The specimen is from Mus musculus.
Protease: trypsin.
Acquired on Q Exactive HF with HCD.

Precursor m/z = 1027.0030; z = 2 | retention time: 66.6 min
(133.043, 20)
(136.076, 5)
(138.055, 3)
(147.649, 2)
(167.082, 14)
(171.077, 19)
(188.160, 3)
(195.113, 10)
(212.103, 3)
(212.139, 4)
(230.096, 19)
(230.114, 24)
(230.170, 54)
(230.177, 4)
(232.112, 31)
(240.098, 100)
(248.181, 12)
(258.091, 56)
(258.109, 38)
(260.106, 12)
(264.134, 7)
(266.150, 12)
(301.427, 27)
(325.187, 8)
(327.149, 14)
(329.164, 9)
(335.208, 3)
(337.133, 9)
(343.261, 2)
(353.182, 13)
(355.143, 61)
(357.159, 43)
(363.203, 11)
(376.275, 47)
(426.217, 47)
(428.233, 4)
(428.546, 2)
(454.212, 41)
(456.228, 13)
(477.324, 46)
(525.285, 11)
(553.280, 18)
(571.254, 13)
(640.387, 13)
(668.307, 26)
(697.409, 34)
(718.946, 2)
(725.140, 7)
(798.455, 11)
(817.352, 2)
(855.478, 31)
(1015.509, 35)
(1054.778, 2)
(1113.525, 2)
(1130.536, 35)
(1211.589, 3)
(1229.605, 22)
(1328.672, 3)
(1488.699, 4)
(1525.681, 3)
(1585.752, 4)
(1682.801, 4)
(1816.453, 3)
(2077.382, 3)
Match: (+42.01)-AGSLPPC(+57.02)VVDC(+57.02)GTGYTK(+229.16)
Reliability: confident
PTMs: acetylation on the N-terminus, carbamidomethylation on C7, carbamidomethylation on C11 and a TMT 6/10/11-plex tag on K17
Molecular formula: C85[13C]4H142N21[15N]O29S2
Calculated monoisotopic mass: 2051.9859 Da
Error: +2.7 ppm
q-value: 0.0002
Fragment annotation: 376.275 y1, 477.324 y2, 640.387 y3, 697.409 y4, 798.455 y5, 855.478 y6, 1015.509 y7, 1130.536 y8, 1229.605 y9, 1328.672 y10, 1488.699 y11, 1585.752 y12, 1682.801 y13, 171.077 b2, 258.109 b3, 1211.589 y9-H2O, 240.098 b3-H2O, 353.182 b4-H2O, 230.114 a3, 195.113 internal PP, 230.096 internal PC(+57.02)-CO, 232.112 internal C(+57.02)V-CO, 258.091 internal PC(+57.02), 260.106 internal C(+57.02)V, 355.143 internal PPC(+57.02), 357.159 internal PC(+57.02)V, 454.212 internal PPC(+57.02)V, 456.228 internal PC(+57.02)VV, 553.280 internal PPC(+57.02)VV, 571.254 internal PC(+57.02)VVD, 668.307 internal PPC(+57.02)VVD, 133.043 immonium C(cam), 136.076 immonium Y, 230.170 intact tag